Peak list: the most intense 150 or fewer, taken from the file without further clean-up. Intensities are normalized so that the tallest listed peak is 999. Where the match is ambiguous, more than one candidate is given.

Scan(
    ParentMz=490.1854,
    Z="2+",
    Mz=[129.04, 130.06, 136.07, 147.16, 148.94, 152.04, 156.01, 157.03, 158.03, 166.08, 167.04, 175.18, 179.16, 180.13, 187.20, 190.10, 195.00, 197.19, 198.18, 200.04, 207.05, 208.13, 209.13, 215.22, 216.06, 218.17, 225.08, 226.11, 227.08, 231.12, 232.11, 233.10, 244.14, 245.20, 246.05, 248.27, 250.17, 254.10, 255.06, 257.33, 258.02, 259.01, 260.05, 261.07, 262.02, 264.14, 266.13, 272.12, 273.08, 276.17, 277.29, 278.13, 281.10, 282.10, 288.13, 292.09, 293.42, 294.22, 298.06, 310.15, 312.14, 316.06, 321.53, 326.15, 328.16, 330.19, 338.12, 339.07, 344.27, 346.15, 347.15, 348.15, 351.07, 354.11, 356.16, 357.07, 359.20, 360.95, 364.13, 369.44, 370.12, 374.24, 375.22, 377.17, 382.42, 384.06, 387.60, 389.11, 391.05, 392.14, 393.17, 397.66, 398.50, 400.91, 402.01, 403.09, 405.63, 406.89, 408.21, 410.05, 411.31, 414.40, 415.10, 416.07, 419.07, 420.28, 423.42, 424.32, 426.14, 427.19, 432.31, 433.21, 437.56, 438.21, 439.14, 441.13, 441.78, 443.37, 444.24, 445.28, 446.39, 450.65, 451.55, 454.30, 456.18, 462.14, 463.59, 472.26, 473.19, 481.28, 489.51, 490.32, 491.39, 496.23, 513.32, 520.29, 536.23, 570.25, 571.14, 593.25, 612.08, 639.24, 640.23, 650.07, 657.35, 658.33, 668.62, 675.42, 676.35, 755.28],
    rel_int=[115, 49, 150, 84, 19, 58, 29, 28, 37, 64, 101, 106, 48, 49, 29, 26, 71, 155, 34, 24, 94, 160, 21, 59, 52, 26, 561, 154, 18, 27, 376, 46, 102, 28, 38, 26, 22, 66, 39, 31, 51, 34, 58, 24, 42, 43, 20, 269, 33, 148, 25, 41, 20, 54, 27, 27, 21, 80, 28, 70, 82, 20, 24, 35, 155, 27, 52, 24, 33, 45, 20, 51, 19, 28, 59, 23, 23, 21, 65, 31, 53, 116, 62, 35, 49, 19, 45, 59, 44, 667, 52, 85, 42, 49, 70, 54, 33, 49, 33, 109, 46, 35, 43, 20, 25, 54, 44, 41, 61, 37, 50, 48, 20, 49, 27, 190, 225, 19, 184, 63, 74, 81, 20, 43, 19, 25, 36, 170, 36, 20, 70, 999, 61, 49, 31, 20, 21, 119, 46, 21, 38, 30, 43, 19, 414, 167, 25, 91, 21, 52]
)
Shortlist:
1. SHSGS(+79.97)PDGR - almost certain, 98%
Monoisotopic mass: 978.3556 Da
Mass error: +0.6 ppm
Protein match: RNA-binding motif protein, X-linked 2 (Rbmx2, Q8R0F5)
Observed mass: 978.356 Da
Stretches of unproven order: S1-H2, G4-S5, P6-D7
Annotation:
  175.18 y1
  197.19 a2
  207.05 b2-H2O
  225.08 b2
  232.11 y2
  294.22 b3-H2O
  312.14 b3
  438.21 b5-H3PO4
  444.24 y4
  445.28 y4+i
  513.32 y5-H3PO4
  536.23 b5
  570.25 y6-H3PO4
  571.14 y6-H3PO4+i
  657.35 y7-H3PO4
  658.33 y7-H3PO4+i
  755.28 y7

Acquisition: Derived from Mus musculus. The instrument in this experiment was Orbitrap Fusion Lumos. Fragment tolerance: 0.5 m/z.